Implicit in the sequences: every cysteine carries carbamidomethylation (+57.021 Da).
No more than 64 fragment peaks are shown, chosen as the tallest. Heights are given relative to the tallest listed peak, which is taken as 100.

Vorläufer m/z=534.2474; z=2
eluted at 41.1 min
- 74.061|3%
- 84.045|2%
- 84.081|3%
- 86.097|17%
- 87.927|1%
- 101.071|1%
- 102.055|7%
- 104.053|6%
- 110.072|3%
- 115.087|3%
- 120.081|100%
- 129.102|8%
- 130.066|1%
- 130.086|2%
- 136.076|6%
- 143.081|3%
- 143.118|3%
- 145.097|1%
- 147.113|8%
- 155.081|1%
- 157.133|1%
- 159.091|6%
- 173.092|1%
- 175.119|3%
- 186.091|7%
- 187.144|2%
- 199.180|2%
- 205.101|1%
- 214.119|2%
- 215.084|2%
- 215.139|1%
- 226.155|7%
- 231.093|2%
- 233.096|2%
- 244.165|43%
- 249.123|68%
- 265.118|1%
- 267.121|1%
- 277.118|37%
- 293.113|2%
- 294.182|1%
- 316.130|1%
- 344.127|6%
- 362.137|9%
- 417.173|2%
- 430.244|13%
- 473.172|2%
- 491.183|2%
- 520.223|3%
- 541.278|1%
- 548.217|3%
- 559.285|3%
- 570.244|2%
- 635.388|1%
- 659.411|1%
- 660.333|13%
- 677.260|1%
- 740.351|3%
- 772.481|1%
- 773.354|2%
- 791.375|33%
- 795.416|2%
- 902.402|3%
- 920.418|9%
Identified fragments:
ion	m/z
y1	147.11
y2	244.17
y3	430.24
y4	559.29
y5	660.33
y6	791.38
y7	920.42
b2	277.12
y1-H2O	129.10
y1-NH3	130.09
y2-H2O	226.16
y4-H2O	541.28
y7-H2O	902.40
a2	249.12
internal-MT-CO	205.10
internal-MT-H2O	215.08
internal-MT	233.10
internal-EW	316.13
internal-EMT-H2O	344.13
internal-EMT	362.14
internal-TEW	417.17
internal-EMTE	491.18
internal-MTEW	548.22
imm T	74.06
imm E-H2O	84.05
imm K-NH3	84.08
imm E	102.06
imm M	104.05
imm F	120.08
imm W	159.09
Rank 1: FEMTEWPK
Match confidence: 0.99
Close rivals: none in contention
Theoretical neutral mass: 1066.4794 Da | Bonds covered: 7 of 7 | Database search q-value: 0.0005 | Protein's organism: Psylliodes chrysocephalus | Measured neutral mass: 1066.480 Da | Residues the ladder does not order: none

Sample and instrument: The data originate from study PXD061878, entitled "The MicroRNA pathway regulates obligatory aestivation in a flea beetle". The biological material was derived from Psylliodes chrysocephalus. Experimental condition: material: whole body, adult females (pool of 4). Proteins were digested with trypsin. Fragmentation was carried out by HCD, with Q Exactive as the instrument.